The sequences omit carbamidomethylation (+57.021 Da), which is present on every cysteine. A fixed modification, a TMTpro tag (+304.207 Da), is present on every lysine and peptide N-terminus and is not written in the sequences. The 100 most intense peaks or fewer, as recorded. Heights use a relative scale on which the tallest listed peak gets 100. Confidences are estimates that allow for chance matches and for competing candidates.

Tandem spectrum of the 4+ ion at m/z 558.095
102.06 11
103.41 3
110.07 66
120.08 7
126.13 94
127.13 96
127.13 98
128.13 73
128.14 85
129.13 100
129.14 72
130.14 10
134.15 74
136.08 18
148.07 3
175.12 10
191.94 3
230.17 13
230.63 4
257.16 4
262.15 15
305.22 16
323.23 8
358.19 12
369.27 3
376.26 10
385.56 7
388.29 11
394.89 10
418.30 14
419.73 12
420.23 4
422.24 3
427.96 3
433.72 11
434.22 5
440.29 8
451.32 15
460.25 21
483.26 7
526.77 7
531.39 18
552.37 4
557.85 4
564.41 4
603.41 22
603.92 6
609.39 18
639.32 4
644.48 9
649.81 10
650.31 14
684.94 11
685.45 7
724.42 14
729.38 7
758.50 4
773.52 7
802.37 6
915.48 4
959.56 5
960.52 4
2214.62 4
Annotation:
imm E 102.06
imm H 110.07
reporter ion 126.13
reporter ion 127.13
reporter ion 127.13
reporter ion 128.13
reporter ion 128.14
reporter ion 129.13
reporter ion 129.14
reporter ion 130.14
reporter ion 134.15
imm Y 136.08
intact tag 305.22
b1 418.30
y5-H2O++ 422.24
y1 451.32
b2 531.39
y2 552.37
b5++ 603.41
b5++ 13C 603.92
y3 609.39
b3 644.48
b6++ 684.94
b6++ 13C 685.45
y4 724.42
b4 773.52
Match: LILEKYHDGTK [99%]
Formula: C84[13C]21H172N18[15N]6O27
Calculated mass: 2228.3350 Da
Matched intensity: 78%
Taxon: Mus musculus
Neutral mass: 2228.351 Da
Order not shown by the fragments: none

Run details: Origin (species): Mus musculus. Sample details: material: medial prefrontal cortex. Digestion: trypsin. The mass spectrometer was Orbitrap Fusion Lumos.